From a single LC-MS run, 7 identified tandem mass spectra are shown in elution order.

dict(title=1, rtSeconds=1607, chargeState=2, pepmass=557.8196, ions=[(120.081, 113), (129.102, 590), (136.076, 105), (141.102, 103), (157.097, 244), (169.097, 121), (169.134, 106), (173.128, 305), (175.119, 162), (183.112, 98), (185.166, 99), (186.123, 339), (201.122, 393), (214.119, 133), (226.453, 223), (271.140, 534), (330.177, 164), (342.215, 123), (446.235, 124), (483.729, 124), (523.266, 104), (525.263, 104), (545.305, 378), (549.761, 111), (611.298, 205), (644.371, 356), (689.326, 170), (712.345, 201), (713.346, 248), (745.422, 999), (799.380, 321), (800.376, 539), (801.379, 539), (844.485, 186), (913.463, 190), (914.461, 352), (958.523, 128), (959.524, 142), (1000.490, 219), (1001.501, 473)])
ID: GVNVTVVEAAR
Est. probability: 90%
Runners-up: none close
Precursor error: +9.3 ppm
Annotated peaks: a2 at 129.102 | b2 at 157.097 | y1 at 175.119 | b3 at 271.140 | y4 at 446.235 | y5 at 545.305 | y6 at 644.371 | y7 at 745.422 | y8 at 844.485 | y9 at 958.523 | y9 isotope at 959.524

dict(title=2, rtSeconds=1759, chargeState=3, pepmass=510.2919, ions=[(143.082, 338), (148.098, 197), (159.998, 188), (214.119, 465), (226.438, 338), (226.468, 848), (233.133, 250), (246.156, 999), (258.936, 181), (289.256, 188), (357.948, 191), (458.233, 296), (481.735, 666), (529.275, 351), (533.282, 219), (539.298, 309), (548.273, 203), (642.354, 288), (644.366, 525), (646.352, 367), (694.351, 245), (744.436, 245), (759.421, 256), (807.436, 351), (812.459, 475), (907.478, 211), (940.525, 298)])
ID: AAVPIHQGIIAPDAR
Est. probability: 99%
Runners-up: none close
Precursor error: +1.1 ppm
Annotated peaks: b2 at 143.082 | y2 at 246.156 | y4 at 458.233 | y5 at 529.275 | internal PIHQG at 533.282 | y10++ at 539.298 | y6 at 642.354 | y12++ at 644.366 | y8 at 812.459 | y9 at 940.525

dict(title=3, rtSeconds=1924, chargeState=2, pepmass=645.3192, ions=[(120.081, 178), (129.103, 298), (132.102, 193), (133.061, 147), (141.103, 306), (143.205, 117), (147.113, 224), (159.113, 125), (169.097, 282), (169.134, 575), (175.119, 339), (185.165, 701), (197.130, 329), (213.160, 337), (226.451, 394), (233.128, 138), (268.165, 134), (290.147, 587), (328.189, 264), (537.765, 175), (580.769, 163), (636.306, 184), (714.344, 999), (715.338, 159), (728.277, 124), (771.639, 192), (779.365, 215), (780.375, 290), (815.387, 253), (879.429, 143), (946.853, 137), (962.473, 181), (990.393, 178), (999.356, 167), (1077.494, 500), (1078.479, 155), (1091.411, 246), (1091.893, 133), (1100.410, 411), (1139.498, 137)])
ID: VLDFTPTPEDR
Est. probability: 99%
Runners-up: none close
Precursor error: -4.7 ppm
Annotated peaks: F immonium at 120.081 | y1 at 175.119 | a2 at 185.165 | b2 at 213.160 | y2 at 290.147 | b3 at 328.189 | p-H2O++ at 636.306 | y6 at 714.344 | y7 at 815.387 | y8 at 962.473 | y9 at 1077.494

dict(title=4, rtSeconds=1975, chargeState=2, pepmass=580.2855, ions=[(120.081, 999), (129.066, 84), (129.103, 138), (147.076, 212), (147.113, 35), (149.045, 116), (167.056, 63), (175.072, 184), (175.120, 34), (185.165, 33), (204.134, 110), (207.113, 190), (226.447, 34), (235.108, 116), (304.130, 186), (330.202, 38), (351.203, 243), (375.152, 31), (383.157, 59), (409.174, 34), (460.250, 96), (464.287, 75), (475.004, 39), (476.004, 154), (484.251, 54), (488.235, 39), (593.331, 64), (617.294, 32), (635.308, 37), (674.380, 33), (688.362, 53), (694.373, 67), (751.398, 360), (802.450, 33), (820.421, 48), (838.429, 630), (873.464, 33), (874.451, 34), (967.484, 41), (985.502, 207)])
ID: SSFSGTEIFGK
Est. probability: 99%
Runners-up: none close
Precursor error: +0.6 ppm
Annotated peaks: F immonium at 120.081 | y1-H2O at 129.103 | a2 at 147.076 | y1 at 147.113 | b2 at 175.072 | y2 at 204.134 | internal SF-CO at 207.113 | internal SF at 235.108 | b3-H2O at 304.130 | y3 at 351.203 | internal SGTE at 375.152 | b4 at 409.174 | y4 at 464.287 | y9-H2O++ at 484.251 | y5 at 593.331 | y6 at 694.373 | y7 at 751.398 | y8-H2O at 820.421 | y8 at 838.429 | y9-H2O at 967.484 | y9 at 985.502

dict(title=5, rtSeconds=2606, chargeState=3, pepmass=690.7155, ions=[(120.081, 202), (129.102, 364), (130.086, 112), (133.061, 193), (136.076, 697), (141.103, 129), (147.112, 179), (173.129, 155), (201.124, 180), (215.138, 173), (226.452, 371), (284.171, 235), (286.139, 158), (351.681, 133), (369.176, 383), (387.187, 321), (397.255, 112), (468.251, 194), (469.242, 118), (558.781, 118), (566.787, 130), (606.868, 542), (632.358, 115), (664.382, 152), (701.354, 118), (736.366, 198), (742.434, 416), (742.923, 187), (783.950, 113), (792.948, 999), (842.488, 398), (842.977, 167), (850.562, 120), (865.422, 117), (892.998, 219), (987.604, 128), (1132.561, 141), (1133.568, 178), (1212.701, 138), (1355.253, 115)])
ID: GDITVTGVDPQHLQLVLHK
Est. probability: 99%
Runners-up: none close
Precursor error: -1.1 ppm
Annotated peaks: y1-H2O at 129.102 | y1-NH3 at 130.086 | y1 at 147.112 | internal TV-CO at 173.129 | internal TV at 201.124 | internal IT at 215.138 | y2 at 284.171 | b3 at 286.139 | b4-H2O at 369.176 | b4 at 387.187 | y3 at 397.255 | b5-H2O at 468.251 | y10++ at 606.868 | y11++ at 664.382 | y13++ at 742.434 | y14-H2O++ at 783.950 | y14++ at 792.948 | y15++ at 842.488 | y7 at 850.562 | y16++ at 892.998 | y8 at 987.604 | y10 at 1212.701

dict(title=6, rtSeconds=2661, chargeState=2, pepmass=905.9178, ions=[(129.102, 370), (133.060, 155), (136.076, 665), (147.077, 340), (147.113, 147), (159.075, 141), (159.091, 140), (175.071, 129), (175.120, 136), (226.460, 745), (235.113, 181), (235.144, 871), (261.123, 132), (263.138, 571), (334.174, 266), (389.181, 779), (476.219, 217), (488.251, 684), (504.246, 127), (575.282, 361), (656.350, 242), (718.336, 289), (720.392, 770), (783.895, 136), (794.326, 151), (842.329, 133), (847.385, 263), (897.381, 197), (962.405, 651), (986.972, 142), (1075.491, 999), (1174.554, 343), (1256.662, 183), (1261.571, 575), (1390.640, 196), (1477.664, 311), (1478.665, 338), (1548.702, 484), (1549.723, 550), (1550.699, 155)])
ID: YVASESVLDELEGEDR
Est. probability: 99%
Runners-up: none close
Precursor error: -3.2 ppm
Annotated peaks: Y immonium at 136.076 | internal AS at 159.075 | y1 at 175.120 | a2 at 235.144 | b2 at 263.138 | b3 at 334.174 | y4 at 476.219 | y6 at 718.336 | y7 at 847.385 | y8 at 962.405 | y9 at 1075.491 | y10 at 1174.554 | y11 at 1261.571 | y12 at 1390.640 | y13 at 1477.664 | y13 isotope at 1478.665 | y14 at 1548.702

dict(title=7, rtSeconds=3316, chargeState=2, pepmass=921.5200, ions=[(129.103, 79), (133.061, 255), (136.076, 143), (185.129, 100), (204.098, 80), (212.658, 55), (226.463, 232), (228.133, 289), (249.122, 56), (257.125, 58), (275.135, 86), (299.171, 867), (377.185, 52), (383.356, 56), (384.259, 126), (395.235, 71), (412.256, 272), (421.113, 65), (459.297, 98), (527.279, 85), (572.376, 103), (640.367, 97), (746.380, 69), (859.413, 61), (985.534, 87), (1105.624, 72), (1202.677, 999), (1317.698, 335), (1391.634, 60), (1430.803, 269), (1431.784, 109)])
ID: INALLDPGSFIEIGALAK
Est. probability: 90%
Runners-up: none close
Precursor error: -2.4 ppm
Annotated peaks: y1-H2O at 129.103 | internal AL at 185.129 | b2 at 228.133 | b3 at 299.171 | y4-H2O at 384.259 | b4-NH3 at 395.235 | b4 at 412.256 | y5 at 459.297 | y6 at 572.376 | b6 at 640.367 | y11 at 1105.624 | y12 at 1202.677 | y13 at 1317.698 | y14 at 1430.803

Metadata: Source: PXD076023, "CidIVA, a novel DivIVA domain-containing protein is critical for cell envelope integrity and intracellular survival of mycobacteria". Recorded for this sample: organism: Mycobacterium smegmatis; material: cell lysate immunoprecipitate; treatment: anti-FLAG pull-down; time: 12 h growth. Protease: trypsin. Instrument: orbitrap; fragmentation: HCD.